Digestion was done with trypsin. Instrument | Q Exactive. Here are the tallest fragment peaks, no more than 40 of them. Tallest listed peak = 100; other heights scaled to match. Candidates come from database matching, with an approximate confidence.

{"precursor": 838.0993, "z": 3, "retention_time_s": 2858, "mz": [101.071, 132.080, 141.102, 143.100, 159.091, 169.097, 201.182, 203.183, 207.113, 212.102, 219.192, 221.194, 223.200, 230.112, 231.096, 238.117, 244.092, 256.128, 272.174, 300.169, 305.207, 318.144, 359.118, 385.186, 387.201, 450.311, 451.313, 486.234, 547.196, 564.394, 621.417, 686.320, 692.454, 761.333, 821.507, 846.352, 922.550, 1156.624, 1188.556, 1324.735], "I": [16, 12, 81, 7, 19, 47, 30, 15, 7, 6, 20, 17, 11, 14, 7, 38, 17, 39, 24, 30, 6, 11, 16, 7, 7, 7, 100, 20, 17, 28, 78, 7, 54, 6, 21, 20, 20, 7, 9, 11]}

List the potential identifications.
IWSTDQDITQPASFTEAGLK(itraq8)
Est. probability: 0.99

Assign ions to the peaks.
imm. Q 101.071 | PA-CO internal 141.102 | imm. W 159.091 | PA internal 169.097 | TQ-H2O internal 212.102 | TQ internal 230.112 | TE internal 231.096 | PAS-H2O internal 238.117 | DQ internal 244.092 | PAS internal 256.128 | a2+ 272.174 | b2+ 300.169 | DQD internal 359.118 | b3+ 387.201 | y1+ 451.313 | y2+ 564.394 | y3+ 621.417 | y4+ 692.454 | y5+ 821.507 | b7+ 846.352 | y6+ 922.550 | y8+ 1156.624 | b10+ 1188.556 | y10+ 1324.735

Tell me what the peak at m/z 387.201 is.
The peak at m/z 387.201 is the ion b3+, which here means the first 3 residues (IWS), charge 1+.

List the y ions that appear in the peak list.
y1, y2, y3, y4, y5, y6, y8 and y10.